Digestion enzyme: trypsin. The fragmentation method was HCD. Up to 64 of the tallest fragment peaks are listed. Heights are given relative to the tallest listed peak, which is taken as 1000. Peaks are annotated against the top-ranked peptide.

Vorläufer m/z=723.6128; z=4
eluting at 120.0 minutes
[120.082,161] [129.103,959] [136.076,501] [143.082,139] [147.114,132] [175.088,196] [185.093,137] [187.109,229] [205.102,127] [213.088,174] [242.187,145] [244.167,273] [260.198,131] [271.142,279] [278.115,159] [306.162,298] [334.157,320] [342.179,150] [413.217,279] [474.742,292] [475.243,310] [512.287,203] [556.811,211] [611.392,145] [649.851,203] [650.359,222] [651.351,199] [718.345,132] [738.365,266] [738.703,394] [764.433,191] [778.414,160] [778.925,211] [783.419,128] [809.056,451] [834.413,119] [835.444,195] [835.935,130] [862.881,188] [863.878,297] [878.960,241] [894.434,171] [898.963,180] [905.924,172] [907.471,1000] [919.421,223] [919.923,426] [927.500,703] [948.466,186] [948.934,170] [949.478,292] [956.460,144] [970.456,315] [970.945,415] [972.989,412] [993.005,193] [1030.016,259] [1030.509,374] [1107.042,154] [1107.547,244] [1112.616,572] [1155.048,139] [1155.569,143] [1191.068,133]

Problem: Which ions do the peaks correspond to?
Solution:
147.11 y1
260.20 y2
611.39 y5
835.44 y13++
878.96 y14++
907.47 y15++
972.99 y16++
1030.02 y17++
143.08 b2
271.14 b3
342.18 b4
413.22 b5
512.29 b6
129.10 y1-H2O
242.19 y2-H2O
898.96 y15-NH3++
120.08 immonium F
136.08 immonium Y
1030.51 y17++ isotope

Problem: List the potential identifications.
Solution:
  AAQAAVASYNMGSNSIYYFRDTHIIK, 99%

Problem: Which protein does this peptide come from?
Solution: Cystatin-M (CST6, Q15828), residues 51 to 76.

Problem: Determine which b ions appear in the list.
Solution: b2, b3, b4, b5 and b6.

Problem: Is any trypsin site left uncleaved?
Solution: The chain stayed uncut after R20, which makes 1.

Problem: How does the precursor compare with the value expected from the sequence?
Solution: The calculated m/z comes out at 723.6091, for an error of +5.1 ppm.